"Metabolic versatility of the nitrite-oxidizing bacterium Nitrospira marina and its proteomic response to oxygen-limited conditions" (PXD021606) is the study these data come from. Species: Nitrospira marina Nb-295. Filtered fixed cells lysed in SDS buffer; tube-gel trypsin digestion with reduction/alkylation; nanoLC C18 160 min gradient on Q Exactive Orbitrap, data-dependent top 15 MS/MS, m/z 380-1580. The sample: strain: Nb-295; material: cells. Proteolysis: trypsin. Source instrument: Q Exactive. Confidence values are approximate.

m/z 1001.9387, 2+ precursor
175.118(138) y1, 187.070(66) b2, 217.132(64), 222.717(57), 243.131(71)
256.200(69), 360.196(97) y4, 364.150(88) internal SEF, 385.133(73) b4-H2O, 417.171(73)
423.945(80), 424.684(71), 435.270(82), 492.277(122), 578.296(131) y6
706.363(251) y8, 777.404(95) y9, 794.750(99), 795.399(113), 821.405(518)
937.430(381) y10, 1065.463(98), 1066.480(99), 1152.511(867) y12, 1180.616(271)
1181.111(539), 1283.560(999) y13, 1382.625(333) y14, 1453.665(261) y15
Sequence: GESEFAVMSQC(+57.02)AGAAFGGAR
How sure: 99%
Runners-up: n/a
Precursor error: -2.2 ppm; Share of listed intensity explained: 61%; Stretches of unproven order: G1-E2, S3-F5, S9-Q10, G13-A14, A15-F16, G17-A19